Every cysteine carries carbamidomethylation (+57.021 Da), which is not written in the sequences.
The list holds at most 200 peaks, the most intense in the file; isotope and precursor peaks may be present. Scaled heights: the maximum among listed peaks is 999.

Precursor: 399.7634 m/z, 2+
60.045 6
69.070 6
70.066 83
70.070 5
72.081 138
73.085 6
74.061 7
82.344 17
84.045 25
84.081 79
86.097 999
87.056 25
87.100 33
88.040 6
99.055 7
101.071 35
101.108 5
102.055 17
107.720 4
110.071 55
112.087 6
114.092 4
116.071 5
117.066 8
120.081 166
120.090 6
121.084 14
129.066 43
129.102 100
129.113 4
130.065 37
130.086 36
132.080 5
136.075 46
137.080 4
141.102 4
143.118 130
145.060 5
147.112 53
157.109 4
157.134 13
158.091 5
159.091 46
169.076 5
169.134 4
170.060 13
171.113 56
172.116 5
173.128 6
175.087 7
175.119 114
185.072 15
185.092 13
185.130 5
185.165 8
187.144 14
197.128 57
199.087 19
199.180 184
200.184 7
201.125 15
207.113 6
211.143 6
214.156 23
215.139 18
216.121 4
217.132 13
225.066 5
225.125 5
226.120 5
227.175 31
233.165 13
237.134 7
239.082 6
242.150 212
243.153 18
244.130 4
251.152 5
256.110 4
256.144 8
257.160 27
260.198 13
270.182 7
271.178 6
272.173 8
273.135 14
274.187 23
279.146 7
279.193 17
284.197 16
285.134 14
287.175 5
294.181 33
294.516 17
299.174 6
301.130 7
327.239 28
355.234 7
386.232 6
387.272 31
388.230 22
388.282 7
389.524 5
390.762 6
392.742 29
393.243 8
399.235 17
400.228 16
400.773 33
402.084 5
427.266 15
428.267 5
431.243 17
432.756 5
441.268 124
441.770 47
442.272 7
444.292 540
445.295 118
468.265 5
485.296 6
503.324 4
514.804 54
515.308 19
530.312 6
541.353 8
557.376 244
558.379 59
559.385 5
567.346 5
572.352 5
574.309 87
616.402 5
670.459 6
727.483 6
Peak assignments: y1 +R (175.119), y2 +V (274.187), y3 +L (387.272), y4 +G (444.292), y5 +I (557.376), y5²⁺ (279.193), y6 +L (670.459), y7 +G (727.483), b2 +AG (129.066), b3 +L (242.150), b4 +I (355.234), y1-H2O (157.109), y1-NH3 (158.091), y2-NH3 (257.160), y4-NH3 (427.266), a2 (101.071), a3 (214.156), a4 (327.239), precursor-H2O²⁺ (390.762), internal GL-CO (143.118), internal GL (171.113), internal LI-CO (199.180), internal LI (227.175), internal GLV (270.182), internal GLI (284.197), immonium V (72.081), immonium L/I (86.097), immonium R-NH3 (112.087), immonium R (129.113), immonium V+i (73.085), immonium L/I+i (87.100), internal GL+i (172.116), internal LI-CO+i (200.184), b3+i (243.153), y4-NH3+i (428.267), y4+i (445.295), y5+i (558.379), y5+2i (559.385)
Possible peptides:
  AGLIGLVR - very strong, 99%
PTMs: none | Calculated monoisotopic mass: 797.5123 Da

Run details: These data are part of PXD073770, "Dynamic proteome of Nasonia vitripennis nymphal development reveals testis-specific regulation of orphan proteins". The sample was obtained from Nasonia vitripennis. Proteomic profiling of heads, legs and testes of Nasonia vitripennis males across four successive pupal stages (white, red-eyed white, bicolor, black nymph), with a focus on testis differentiation. Each tissue and stage was sampled as three independent pools of 64 wasps. Digestion of the proteins employed trypsin. Which instrument? Q Exactive HF.